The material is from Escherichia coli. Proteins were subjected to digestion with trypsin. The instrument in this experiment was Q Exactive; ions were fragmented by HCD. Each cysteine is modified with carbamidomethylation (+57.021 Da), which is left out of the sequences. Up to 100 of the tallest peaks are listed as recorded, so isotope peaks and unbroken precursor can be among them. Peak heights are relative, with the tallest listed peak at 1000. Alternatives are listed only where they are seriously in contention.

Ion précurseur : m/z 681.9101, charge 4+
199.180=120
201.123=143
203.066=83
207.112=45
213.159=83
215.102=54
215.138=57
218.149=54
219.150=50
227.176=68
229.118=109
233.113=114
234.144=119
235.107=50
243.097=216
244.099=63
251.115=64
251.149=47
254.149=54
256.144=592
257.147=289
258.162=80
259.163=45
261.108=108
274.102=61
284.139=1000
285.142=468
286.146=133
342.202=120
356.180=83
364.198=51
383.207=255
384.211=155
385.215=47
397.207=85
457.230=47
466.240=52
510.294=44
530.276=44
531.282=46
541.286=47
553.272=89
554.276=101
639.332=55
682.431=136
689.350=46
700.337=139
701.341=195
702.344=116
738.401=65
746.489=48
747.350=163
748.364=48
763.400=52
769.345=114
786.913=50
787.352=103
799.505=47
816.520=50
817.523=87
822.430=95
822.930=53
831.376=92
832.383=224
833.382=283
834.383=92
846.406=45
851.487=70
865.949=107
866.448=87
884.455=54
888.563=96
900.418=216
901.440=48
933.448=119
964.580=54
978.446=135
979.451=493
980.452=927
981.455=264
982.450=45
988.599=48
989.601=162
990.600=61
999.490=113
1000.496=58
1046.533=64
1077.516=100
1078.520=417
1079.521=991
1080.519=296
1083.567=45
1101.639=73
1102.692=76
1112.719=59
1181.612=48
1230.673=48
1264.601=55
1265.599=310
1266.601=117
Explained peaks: none
Peptide matches: not identified
Precursor neutral mass: 2723.611 Da